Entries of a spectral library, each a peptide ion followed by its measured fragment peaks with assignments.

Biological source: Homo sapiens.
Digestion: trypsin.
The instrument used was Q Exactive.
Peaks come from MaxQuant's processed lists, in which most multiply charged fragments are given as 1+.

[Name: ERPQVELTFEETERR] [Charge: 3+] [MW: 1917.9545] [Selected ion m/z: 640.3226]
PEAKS
(101.0713,5) <Imm-Q>
(102.0556,6) <a1>
(110.0718,5)
(112.0875,5) <Imm-R-NH3>
(115.0866,5)
(120.0810,20) <Imm-F>
(129.1023,16)
(159.0761,4)
(166.1136,20) <y2^2>
(169.1333,3)
(175.1189,18) <y1>
(187.1437,5)
(201.1236,7)
(215.1394,3)
(217.0976,3)
(226.1183,6)
(240.1347,4)
(242.1132,6)
(244.1653,9)
(260.1244,7)
(269.1241,13) <b2-NH3>
(276.1660,6)
(286.1527,6) <b2>
(288.1325,5)
(288.2029,29)
(327.2023,4)
(355.1977,4)
(381.2124,3)
(424.2552,4)
(442.2643,4)
(482.2722,4)
(532.2736,3)
(550.3361,3)
(582.2747,3)
(598.3681,15)
(610.3314,4) <b5>
(624.3441,4)
(739.3743,12) <b6>
(779.3879,5)
(784.3570,6)
(802.3691,4) <y6-NH3>
(808.4191,3)
(808.9103,3)
(852.4526,4) <b7>
(854.4598,11)
(894.4130,9)
(897.4432,5)
(949.4312,4) <y7-NH3>
(953.5095,4) <b8>
(1050.4989,8)
(1075.5127,5)
(1220.5596,3)
(1260.5347,3)
(1373.6724,4)
(1448.6788,6)
(1484.7030,6)
(1501.7251,4)
(1547.7454,13)
(1633.8165,42) <y13>
(1762.8605,7)
(1789.9139,16) <y14>
(1875.9360,4)
(1901.9507,10)
(1918.9612,100) <precursor>
END
Confidence: firm